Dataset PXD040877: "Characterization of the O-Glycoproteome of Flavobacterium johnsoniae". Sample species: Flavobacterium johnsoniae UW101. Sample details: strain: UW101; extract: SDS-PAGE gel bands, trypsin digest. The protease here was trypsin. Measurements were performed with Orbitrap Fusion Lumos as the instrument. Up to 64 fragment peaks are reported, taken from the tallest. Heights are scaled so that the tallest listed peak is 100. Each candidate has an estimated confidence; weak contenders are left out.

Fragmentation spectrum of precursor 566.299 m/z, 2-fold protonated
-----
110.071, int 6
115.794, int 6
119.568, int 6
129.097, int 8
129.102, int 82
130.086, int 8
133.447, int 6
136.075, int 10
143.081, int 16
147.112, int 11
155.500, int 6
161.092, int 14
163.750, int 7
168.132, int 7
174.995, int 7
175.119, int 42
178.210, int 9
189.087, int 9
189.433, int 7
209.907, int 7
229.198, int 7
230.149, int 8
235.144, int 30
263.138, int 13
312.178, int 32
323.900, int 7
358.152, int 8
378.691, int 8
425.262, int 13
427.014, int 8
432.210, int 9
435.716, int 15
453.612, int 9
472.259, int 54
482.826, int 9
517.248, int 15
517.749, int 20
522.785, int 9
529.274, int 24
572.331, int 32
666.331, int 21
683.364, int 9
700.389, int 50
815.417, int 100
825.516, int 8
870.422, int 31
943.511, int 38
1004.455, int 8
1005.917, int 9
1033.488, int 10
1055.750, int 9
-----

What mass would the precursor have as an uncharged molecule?
In daltons, 1130.583, from (m/z − 1.00728) × 2.

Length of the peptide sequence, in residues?
Peptide length = 9 residues.

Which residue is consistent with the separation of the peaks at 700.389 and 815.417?
Gap of 115.028 observed, consistent with residue mass 115.027 for aspartate (D).

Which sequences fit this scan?
  STKDQFIHR: confident, 99%

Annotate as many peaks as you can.
ion	m/z
Imm-H	110.07
a2	161.09
y1	175.12
b2	189.09
TK internal	230.15
y2	312.18
y3	425.26
b4	432.21
y7²⁺	472.26
y8²⁺	522.79
y4	572.33
y5-NH3	683.36
y5	700.39
y6	815.42
y7	943.51

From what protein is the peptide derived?
YD repeat protein (Fjoh_0606, A5FMC0), residues 2434 to 2442.

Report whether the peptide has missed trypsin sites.
Cleavage was missed after K3, for a total of 1.

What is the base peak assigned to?
The ion y6 accounts for m/z 815.417: the last 6 residues (DQFIHR), charge 1+.

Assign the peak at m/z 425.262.
The signal at m/z 425.262 is annotated y3: the last 3 residues (IHR), charge 1+.